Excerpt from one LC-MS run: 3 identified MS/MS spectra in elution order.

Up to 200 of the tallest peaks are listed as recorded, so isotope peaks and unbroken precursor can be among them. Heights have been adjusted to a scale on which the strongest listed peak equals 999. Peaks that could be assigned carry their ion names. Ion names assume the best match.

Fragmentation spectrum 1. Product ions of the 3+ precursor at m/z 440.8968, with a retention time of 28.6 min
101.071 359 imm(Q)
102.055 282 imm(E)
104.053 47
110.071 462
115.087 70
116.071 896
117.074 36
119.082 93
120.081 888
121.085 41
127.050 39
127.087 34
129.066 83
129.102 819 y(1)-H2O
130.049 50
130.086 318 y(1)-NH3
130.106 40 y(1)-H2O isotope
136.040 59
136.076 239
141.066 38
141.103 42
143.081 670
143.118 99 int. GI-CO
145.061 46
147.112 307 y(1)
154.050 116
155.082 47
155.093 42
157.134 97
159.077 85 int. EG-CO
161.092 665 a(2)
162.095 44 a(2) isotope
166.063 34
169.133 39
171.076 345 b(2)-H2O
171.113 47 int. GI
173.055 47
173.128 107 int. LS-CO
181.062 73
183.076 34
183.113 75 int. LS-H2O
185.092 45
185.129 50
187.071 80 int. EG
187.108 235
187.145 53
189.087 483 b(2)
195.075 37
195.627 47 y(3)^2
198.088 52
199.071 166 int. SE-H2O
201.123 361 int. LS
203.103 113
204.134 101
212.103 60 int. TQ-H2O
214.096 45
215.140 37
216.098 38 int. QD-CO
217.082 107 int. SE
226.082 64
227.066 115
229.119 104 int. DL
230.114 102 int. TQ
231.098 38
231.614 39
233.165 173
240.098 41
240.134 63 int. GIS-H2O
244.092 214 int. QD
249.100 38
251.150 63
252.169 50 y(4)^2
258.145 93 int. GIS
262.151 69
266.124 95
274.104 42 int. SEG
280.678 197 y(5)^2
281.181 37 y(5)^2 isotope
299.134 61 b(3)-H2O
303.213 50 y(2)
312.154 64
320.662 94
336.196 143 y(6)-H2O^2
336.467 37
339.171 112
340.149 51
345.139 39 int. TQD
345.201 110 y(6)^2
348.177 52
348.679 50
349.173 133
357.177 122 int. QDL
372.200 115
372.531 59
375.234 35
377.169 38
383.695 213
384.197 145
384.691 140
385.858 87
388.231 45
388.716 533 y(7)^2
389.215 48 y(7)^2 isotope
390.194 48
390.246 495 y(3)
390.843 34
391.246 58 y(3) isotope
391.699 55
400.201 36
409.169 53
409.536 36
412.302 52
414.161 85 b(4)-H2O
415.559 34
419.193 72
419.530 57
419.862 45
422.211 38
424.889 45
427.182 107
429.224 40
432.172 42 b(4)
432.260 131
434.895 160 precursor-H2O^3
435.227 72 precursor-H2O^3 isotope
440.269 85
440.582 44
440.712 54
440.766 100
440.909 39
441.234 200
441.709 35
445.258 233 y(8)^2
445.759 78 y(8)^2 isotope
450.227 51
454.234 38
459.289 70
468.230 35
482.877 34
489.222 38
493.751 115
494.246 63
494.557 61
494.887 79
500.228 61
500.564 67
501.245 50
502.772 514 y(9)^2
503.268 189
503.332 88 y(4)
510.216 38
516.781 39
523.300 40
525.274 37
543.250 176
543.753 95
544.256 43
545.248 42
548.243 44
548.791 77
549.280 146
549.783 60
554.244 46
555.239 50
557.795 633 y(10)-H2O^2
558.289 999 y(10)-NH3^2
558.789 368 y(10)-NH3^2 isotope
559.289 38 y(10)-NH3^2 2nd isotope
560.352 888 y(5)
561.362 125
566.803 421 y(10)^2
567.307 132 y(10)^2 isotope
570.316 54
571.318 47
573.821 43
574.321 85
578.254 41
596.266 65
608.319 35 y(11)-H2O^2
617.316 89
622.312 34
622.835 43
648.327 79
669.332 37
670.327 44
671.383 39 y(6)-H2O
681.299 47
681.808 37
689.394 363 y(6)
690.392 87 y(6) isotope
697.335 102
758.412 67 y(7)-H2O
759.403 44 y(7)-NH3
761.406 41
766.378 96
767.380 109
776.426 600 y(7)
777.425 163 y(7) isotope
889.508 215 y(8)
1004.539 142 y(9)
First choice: STQDLSEGISRK
Conf.: 99%
PTMs: none
Error: +0.3 ppm
Cleavages seen: 10 of 11

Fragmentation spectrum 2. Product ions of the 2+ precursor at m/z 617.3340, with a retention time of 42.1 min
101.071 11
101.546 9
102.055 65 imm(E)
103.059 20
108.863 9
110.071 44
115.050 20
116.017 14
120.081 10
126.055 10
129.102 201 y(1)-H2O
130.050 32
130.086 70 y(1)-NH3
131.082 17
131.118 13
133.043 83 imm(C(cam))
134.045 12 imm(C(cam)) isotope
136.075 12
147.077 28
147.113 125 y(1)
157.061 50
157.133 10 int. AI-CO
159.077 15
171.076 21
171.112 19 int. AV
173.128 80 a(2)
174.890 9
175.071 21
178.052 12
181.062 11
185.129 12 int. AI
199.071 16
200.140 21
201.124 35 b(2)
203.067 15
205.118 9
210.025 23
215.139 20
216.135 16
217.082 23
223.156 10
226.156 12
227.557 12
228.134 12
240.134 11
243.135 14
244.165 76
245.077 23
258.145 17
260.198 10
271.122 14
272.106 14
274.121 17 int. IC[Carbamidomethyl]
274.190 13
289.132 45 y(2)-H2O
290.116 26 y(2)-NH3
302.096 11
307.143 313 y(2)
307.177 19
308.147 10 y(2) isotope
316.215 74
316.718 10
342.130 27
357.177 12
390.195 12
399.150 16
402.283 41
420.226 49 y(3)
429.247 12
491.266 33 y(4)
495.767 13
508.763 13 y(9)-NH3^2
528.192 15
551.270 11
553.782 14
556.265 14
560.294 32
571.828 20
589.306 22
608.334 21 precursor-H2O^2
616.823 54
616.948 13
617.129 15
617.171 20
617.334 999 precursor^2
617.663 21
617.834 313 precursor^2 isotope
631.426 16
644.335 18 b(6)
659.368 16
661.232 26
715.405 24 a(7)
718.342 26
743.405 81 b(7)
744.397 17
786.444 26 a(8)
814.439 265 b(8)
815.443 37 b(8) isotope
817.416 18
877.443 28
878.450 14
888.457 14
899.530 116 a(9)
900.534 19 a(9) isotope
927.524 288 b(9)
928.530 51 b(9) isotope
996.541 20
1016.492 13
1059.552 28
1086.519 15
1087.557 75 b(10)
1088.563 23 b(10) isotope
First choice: SLSREAVAIC[Carbamidomethyl]K
Conf.: 99%
PTMs: carbamidomethylation on C10
Error: -1.0 ppm
Cleavages seen: 6 of 10

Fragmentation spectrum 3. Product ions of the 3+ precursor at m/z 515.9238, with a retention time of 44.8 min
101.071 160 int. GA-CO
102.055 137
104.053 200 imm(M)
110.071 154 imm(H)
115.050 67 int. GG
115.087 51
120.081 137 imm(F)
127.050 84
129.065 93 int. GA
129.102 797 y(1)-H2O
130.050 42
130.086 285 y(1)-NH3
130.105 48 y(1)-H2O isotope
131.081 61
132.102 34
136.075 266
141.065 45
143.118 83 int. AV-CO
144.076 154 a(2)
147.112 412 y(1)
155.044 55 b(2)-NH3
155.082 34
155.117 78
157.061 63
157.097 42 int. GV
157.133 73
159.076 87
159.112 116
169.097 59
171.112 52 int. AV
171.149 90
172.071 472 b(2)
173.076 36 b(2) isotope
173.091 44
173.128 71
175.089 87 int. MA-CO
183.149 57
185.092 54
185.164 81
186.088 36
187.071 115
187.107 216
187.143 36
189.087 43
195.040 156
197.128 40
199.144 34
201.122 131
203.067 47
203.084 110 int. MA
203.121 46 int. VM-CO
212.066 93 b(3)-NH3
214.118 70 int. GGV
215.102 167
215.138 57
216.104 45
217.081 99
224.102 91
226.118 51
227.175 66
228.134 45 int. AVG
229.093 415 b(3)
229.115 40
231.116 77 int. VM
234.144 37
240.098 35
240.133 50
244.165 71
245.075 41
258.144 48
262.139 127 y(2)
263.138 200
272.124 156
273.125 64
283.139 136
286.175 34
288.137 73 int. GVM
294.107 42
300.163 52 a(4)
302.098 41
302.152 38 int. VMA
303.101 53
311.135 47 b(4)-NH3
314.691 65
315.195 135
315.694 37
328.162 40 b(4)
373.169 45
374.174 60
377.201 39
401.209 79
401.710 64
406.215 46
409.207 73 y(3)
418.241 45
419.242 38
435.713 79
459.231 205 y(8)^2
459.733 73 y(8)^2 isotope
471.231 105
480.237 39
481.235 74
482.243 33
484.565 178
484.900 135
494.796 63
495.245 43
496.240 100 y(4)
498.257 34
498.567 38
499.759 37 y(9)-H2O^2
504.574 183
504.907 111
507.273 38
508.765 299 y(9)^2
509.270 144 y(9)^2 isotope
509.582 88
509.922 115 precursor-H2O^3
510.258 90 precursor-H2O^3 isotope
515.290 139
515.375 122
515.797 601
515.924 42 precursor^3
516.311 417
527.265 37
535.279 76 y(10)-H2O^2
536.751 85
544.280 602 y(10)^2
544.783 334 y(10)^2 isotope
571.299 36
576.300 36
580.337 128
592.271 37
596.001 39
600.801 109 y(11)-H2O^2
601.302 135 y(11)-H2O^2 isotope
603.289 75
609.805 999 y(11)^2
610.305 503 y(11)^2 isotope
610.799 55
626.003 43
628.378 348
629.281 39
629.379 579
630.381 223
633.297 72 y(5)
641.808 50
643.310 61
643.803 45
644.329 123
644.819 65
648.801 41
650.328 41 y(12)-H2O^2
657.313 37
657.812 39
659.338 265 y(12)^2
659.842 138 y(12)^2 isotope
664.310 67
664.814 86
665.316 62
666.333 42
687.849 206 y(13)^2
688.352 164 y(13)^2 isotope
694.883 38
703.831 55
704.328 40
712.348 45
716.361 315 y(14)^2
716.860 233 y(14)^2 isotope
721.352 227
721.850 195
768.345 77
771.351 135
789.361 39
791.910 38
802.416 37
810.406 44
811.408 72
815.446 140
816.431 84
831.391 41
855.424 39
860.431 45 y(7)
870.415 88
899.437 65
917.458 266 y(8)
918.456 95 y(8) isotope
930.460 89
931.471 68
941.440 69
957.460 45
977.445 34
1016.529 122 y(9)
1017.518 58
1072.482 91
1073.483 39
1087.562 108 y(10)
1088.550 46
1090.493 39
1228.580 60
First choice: NGGVMAVGARHSFDK
Conf.: 99%
PTMs: none
Error: -1.4 ppm
Cleavages seen: 13 of 14

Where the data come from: The material is from Homo sapiens. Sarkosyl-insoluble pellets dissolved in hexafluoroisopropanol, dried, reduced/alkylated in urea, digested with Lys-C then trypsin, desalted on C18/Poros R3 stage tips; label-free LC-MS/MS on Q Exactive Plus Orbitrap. Recorded for this sample: material: brain; extract: sarkosyl-insoluble fraction; method: label-free LC-MS/MS, Q Exactive Plus. The protease here was trypsin. Fragmentation method: HCD.